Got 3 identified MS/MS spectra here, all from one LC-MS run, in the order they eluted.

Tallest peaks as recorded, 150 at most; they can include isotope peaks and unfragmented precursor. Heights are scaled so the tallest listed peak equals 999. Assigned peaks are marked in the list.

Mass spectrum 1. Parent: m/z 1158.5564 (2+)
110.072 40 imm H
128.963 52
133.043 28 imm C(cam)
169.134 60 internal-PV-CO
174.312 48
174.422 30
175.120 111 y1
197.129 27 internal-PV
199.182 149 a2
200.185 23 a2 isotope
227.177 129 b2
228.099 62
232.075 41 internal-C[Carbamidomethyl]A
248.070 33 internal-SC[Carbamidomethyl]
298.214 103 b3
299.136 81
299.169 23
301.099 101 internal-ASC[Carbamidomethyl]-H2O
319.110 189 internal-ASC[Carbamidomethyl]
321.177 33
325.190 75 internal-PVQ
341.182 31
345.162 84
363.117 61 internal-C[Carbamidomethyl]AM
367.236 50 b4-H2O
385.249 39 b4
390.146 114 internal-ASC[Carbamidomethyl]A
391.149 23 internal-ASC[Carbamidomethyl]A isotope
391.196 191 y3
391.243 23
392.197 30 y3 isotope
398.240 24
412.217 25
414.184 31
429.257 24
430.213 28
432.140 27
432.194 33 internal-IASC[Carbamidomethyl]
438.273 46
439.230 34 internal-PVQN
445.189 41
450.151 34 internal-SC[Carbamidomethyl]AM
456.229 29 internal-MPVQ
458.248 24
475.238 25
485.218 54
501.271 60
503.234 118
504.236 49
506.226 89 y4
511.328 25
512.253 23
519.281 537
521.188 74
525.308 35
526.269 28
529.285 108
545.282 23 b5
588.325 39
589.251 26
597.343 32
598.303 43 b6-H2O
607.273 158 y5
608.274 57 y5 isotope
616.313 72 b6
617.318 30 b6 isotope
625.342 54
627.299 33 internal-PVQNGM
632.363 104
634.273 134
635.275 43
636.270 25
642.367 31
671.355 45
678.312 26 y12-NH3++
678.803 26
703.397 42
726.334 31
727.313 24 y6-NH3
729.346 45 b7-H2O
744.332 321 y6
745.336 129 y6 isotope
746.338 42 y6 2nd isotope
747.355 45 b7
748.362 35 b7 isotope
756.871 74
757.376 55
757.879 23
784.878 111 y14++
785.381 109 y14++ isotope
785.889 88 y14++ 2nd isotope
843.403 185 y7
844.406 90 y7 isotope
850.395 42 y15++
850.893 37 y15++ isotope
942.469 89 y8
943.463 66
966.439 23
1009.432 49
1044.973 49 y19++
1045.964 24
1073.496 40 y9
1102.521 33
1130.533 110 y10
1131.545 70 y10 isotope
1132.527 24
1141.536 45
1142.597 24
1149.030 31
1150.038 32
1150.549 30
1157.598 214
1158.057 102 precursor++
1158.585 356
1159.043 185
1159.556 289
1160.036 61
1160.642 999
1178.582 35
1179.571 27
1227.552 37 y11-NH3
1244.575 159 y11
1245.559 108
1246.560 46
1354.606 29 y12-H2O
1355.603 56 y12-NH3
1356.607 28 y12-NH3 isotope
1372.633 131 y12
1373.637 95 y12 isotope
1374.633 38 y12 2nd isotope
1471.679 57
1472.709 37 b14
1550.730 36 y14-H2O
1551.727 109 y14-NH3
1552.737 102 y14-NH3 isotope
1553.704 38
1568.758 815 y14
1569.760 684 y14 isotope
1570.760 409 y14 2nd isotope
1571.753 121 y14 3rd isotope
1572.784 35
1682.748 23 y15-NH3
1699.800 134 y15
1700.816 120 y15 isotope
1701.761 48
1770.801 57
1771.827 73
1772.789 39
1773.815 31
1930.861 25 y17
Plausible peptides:
#1 LIASC[Carbamidomethyl]AMPVQNGMVVHTDSER at M+1 (99%)
Chemical formula: C95H159N29O32S3
Theoretical neutral mass: 2314.0868 Da

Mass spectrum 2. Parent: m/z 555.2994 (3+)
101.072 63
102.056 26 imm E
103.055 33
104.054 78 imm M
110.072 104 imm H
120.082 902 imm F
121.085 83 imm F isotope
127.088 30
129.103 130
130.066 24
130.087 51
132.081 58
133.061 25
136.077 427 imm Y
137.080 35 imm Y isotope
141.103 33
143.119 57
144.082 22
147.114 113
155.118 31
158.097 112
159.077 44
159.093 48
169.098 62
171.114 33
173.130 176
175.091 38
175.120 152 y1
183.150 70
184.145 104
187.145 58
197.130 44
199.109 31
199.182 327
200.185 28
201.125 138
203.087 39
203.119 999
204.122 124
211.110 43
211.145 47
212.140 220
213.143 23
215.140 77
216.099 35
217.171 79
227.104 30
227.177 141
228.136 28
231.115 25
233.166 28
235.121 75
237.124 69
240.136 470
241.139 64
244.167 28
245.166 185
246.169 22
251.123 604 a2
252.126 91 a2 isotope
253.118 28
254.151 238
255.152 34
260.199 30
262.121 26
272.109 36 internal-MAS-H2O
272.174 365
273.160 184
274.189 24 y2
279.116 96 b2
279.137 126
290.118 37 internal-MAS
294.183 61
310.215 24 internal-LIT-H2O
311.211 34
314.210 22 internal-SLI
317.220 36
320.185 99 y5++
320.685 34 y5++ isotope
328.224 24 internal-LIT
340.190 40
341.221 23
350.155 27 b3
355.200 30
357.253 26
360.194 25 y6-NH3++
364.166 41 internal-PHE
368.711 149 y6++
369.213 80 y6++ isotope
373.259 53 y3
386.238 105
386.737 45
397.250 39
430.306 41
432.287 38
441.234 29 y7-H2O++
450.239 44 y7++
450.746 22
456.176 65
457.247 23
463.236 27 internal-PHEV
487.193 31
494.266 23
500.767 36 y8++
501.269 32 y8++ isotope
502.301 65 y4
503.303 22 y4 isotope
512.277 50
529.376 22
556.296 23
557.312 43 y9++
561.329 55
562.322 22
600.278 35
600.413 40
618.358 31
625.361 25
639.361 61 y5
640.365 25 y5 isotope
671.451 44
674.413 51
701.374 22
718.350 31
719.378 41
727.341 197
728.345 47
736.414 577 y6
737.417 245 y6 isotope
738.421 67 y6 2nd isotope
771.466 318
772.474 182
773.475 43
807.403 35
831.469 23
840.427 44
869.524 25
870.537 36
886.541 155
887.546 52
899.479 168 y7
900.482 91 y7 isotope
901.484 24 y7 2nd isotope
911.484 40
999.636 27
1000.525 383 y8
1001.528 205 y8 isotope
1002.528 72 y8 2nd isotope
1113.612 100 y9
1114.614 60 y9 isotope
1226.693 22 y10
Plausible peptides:
#1 FMASLITYPHEVVR at M+1 (99%)
Chemical formula: C77H119N19O20S
Theoretical neutral mass: 1661.8599 Da

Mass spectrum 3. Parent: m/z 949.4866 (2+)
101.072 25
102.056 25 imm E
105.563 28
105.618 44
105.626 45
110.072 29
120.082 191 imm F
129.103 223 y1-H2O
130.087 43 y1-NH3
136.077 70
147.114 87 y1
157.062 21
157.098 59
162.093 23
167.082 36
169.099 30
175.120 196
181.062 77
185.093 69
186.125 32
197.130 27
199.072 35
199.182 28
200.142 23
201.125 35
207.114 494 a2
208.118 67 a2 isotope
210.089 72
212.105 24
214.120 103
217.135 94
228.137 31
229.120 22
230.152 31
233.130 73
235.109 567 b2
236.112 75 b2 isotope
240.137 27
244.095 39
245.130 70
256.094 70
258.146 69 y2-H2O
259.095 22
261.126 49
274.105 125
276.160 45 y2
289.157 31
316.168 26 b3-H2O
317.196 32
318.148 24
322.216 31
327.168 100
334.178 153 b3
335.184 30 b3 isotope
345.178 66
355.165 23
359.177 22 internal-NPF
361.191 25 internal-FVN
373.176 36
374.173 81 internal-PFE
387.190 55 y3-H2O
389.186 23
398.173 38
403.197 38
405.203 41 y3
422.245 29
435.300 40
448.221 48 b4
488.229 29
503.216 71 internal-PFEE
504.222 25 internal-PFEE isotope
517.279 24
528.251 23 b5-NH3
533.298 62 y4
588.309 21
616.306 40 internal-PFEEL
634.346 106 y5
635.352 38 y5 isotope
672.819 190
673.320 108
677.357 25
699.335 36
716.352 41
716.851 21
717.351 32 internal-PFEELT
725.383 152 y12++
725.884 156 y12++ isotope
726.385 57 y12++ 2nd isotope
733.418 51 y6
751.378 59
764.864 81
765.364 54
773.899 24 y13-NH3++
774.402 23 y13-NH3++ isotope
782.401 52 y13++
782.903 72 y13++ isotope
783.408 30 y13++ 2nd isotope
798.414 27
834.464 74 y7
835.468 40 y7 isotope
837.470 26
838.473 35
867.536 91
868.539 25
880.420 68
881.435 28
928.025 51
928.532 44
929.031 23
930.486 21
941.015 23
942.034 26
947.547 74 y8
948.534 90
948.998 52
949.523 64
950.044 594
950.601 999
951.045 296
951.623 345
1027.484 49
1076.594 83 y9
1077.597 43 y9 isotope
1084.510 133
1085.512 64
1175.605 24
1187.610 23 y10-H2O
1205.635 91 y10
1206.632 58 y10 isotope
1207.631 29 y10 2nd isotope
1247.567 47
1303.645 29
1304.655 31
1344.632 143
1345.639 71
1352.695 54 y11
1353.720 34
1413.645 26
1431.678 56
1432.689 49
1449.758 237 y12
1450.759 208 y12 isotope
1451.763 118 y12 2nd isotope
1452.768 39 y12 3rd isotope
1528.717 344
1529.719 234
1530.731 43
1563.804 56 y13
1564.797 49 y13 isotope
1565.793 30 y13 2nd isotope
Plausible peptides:
#1 SFVNPFEELTVTKEEK at M+1 (99%)
Chemical formula: C86H133N19O29
Theoretical neutral mass: 1895.9517 Da

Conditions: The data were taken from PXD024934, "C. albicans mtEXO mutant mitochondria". The sample under study is from Candida albicans. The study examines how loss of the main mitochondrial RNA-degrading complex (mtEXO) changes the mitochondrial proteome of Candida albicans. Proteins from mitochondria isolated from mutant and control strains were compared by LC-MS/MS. Experimental condition: material: isolated mitochondria; extract: FASP trypsin digest. Proteins were subjected to digestion with trypsin. The instrument in this experiment was LTQ Orbitrap Elite; ions were fragmented by HCD.